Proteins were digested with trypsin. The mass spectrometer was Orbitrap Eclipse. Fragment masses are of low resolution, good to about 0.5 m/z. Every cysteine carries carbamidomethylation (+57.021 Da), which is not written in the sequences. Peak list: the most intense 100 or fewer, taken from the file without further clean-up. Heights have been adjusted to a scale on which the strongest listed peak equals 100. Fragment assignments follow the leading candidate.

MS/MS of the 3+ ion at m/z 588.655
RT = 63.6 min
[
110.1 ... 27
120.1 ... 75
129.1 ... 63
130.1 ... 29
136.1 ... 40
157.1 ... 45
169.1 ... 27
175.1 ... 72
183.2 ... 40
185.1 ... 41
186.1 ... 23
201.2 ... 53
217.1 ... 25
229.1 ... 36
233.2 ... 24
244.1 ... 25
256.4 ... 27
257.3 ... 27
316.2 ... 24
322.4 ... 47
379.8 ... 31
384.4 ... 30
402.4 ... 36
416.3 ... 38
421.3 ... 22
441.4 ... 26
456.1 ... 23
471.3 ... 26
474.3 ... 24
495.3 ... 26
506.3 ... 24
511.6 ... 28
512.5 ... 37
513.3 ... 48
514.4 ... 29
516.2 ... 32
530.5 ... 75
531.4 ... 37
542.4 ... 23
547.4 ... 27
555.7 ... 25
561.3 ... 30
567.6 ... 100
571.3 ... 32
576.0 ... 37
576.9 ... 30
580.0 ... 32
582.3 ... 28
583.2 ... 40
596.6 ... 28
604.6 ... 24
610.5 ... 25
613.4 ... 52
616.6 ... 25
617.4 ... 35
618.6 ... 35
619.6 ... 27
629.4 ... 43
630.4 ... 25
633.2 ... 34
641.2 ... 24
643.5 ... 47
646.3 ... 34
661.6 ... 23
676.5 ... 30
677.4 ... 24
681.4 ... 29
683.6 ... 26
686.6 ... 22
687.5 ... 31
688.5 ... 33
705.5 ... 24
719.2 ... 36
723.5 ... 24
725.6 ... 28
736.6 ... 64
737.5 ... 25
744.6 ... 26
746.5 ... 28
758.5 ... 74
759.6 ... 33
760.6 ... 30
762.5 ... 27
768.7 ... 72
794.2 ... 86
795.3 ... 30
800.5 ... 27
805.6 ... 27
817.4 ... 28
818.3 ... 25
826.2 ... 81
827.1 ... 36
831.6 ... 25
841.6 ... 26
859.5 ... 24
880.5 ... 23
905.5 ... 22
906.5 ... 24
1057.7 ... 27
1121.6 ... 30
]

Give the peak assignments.
826.2  y13++
120.1  F immonium
530.5  y4+
758.5  y6+
768.7  y12++
175.1  y1+
201.2  a2+
643.5  y5+
157.1  y1-H2O+
229.1  b2+
719.2  y11++
402.4  y3+
759.6  y6+ isotope
1121.6  b9+
561.3  b9++
384.4  y3-H2O+
582.3  b5-NH3+
746.5  b6+
859.5  b7+
661.6  y10++
421.3  b7-H2O++
905.5  y7+

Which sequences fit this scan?
LDVDRM(+15.99)LFDIQVKR
Conf.: 99%
Other possibilities: none in contention

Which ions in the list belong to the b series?
b2, b6, b7 and b9.

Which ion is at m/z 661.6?
For m/z 661.6, the assignment is y10++: the last 10 residues (RMLFDIQVKR), charge 2+.

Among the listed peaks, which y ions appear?
y1, y3, y4, y5, y6, y7, y10, y11, y12 and y13.